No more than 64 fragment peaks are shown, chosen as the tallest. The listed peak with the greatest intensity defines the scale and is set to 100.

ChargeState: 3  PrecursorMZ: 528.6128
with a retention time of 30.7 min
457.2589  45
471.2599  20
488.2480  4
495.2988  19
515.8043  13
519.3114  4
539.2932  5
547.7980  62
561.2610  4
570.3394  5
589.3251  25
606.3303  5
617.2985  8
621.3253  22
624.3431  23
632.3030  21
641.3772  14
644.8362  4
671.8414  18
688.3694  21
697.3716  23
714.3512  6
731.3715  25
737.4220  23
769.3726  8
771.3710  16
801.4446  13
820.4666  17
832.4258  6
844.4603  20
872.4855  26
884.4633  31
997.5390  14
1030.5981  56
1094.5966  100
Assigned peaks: y4 (495.2988); y5 (624.3431); y6 (737.4220); y7 (884.4633); y8 (997.5390); y9 (1094.5966); y9(2+) (547.7980); y10(2+) (621.3253); y11(2+) (671.8414); y5-H2O (606.3303); y9-CH4SO (1030.5981); y9-CH4SO(2+) (515.8043); y9-NH3(2+) (539.2932); y10-CH4SO(2+) (589.3251)
Leading candidate: GALTM[+15.9949]PLM[+15.9949]IEGYKK
Confidence in the match: 0.99
Close rivals: none close
Formula: C70H118N16O21S2
Mass error: +4.2 ppm
Explained intensity: 57%
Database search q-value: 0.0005
Measured neutral mass: 1582.817 Da
Residues whose order the peaks leave open: G1-L3, G11-K14

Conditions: The specimen is from Arabidopsis thaliana. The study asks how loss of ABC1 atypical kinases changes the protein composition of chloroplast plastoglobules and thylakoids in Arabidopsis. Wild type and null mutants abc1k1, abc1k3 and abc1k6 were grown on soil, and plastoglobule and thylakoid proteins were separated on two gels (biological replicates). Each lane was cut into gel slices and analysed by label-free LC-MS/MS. Peptides were produced with trypsin as the protease. The data come from Q Exactive.